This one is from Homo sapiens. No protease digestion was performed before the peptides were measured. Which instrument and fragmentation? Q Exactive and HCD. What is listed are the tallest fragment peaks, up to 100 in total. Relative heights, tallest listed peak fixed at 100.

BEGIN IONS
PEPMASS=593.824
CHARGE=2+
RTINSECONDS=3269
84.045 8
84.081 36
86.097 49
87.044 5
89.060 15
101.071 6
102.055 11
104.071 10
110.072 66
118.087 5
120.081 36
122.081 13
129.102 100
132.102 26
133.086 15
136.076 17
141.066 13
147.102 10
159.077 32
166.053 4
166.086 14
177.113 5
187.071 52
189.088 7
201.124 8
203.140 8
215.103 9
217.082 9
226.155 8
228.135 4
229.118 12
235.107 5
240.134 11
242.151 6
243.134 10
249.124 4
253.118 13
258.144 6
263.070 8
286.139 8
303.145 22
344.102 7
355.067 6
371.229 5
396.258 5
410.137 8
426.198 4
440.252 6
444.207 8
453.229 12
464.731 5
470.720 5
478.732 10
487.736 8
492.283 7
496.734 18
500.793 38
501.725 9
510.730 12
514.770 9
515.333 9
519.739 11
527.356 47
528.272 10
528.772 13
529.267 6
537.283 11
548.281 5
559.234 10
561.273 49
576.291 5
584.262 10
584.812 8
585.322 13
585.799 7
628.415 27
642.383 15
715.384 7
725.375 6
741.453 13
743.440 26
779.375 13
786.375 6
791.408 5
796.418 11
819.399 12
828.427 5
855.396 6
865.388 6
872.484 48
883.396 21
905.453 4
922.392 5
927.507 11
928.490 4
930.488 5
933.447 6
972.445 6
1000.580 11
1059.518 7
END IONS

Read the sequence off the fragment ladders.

The precursor appears at m/z 593.824 with charge 2+; its neutral mass is 1185.633 Da.

The y series goes from the C-terminus, and its starting value is water plus a proton (19.018):
y1 132.102: +113.084 = L/I
y ion 515.333: +383.231 = an unread stretch
y ion 628.415: +113.082 = L/I
y ion 743.440: +115.025 = D
y ion 872.484: +129.044 = E
y ion 1000.580: +128.096 = K
Intact peptide (MH+) less the final y ion: 186.06 = a gap, perhaps W, or A + D, or E + G

b-ion series, N-terminus onward, starting at 1.007 (a proton):
b ion 187.071: +186.064 = a gap, perhaps W, or A + D, or E + G
b ion 444.207: +257.136 = a gap, perhaps A + W, or E + K, or R + T
b ion 559.234: +115.027 = D
b ion 828.427: +269.193 = a gap, perhaps L/I + R
(MH+ - H2O) less the final b ion: 340.20 = an unread stretch

From b 828.427, y 515.333 and the neutral mass: 156.11 = R
From b 828.427, y 132.102 and the neutral mass: 227.12 = a gap, perhaps A + R, or L/I + N, or Q + V

From these steps alone: [186.064]KEDLR[227.12]L. L is written for L/I.

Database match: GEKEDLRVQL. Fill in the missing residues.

186.064 = GE (calculated 186.064)
227.12 = VQ (calculated 227.127)
Its calculated mass is 1185.635 Da, and the precursor gives 1185.633.

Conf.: 99%
Labelled peaks: E-H2O immonium (84.05), K-NH3 immonium (84.08), L/I immonium (86.10), Q immonium (101.07), E immonium (102.06), y1 (132.10), a2 (159.08), b2 (187.07), y2-H2O (242.15), y2-NH3 (243.13), b4-H2O (426.20), b4 (444.21), y8-NH3²⁺ (492.28), y8²⁺ (500.79), y4 (515.33), b9²⁺ (528.27), b9²⁺ 13C (528.77), b5 (559.23), y5 (628.42), y6 (743.44), b7 (828.43), y7 (872.48), y8 (1000.58)